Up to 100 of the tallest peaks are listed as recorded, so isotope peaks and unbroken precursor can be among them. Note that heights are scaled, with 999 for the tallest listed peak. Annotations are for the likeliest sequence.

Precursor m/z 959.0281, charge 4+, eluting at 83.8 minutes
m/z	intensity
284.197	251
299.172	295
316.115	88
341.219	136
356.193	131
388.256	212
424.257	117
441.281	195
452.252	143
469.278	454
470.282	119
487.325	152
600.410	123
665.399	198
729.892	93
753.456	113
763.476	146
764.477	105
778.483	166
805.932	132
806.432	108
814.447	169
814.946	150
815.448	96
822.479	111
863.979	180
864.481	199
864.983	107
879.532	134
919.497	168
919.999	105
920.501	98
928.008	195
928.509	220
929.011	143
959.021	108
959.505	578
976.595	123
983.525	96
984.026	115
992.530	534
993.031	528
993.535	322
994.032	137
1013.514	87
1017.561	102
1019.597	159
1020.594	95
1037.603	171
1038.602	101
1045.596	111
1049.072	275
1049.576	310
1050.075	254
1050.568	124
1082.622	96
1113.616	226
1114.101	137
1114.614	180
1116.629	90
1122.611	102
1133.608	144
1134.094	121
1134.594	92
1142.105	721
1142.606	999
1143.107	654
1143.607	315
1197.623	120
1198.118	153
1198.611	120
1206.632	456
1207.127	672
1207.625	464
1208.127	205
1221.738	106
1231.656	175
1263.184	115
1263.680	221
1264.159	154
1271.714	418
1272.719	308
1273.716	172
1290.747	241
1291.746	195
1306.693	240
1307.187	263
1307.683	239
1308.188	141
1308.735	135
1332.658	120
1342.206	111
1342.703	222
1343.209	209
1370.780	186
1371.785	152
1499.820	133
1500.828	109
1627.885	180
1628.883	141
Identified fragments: 388.256 is y3 +QIK | 487.325 is y4 +V | 600.410 is y5 +L | 763.476 is y6 +Y | 976.595 is y8 +NV | 1271.714 is y11 +GTH | 1370.780 is y12 +V | 1499.820 is y13 +E | 1627.885 is y14 +Q | 814.447 is y14++ | 863.979 is y15++ +V | 928.008 is y16++ +Q | 992.530 is y17++ +E | 1049.072 is y18++ +I | 1142.105 is y20++ +GE | 1206.632 is y21++ +E | 1306.693 is y23++ +SL | 1342.206 is y24++ +A | 284.197 is b3 +GIL | 341.219 is b4 +G | 469.278 is b5 +Q | 665.399 is b7 +PV | 778.483 is b8 +L | 879.532 is b9 +T | 1037.603 is b11 +GT | 805.932 is y14-NH3++ | 983.525 is y17-H2O++ | 452.252 is b5-NH3 | 1019.597 is b11-H2O | 1290.747 is b14-H2O | 441.281 is a5 | 959.021 is precursor++++ | 299.172 is int(LGQ) | 316.115 is int(EGE) | 356.193 is int(QVQ) | 470.282 is b5 isotope | 764.477 is y6 isotope | 806.432 is y14-NH3++ isotope | 814.946 is y14++ isotope | 815.448 is y14++ 2nd isotope | 864.481 is y15++ isotope | 864.983 is y15++ 2nd isotope | 928.509 is y16++ isotope | 929.011 is y16++ 2nd isotope | 984.026 is y17-H2O++ isotope | 993.031 is y17++ isotope | 993.535 is y17++ 2nd isotope | 994.032 is y17++ 3rd isotope | 1020.594 is b11-H2O isotope | 1038.602 is b11 isotope | 1049.576 is y18++ isotope | 1050.075 is y18++ 2nd isotope | 1050.568 is y18++ 3rd isotope | 1142.606 is y20++ isotope | 1143.107 is y20++ 2nd isotope | 1143.607 is y20++ 3rd isotope | 1207.127 is y21++ isotope | 1207.625 is y21++ 2nd isotope | 1208.127 is y21++ 3rd isotope | 1272.719 is y11 isotope | 1273.716 is y11 2nd isotope | 1291.746 is b14-H2O isotope | 1307.187 is y23++ isotope | 1307.683 is y23++ 2nd isotope | 1308.188 is y23++ 3rd isotope | 1342.703 is y24++ isotope | 1343.209 is y24++ 2nd isotope | 1371.785 is y12 isotope | 1500.828 is y13 isotope | 1628.883 is y14 isotope
Matches:
1. GILGQPVLTGTLASLEGEIEQVQEVGTHNVYLVQIK, probability 99%
Mods: none
Theoretical neutral mass: 3832.0622 Da
Explained intensity: 79%
Backbone bonds with an ion: 24 of 35
Protein: 4-hydroxyphenylacetate 3-monooxygenase reductase component (hpaC, A0A6L9JMH5)
Taxon: Photorhabdus laumondii

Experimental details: The biological material was derived from Photorhabdus laumondii. enzyme=trypsin. Which instrument? Q Exactive.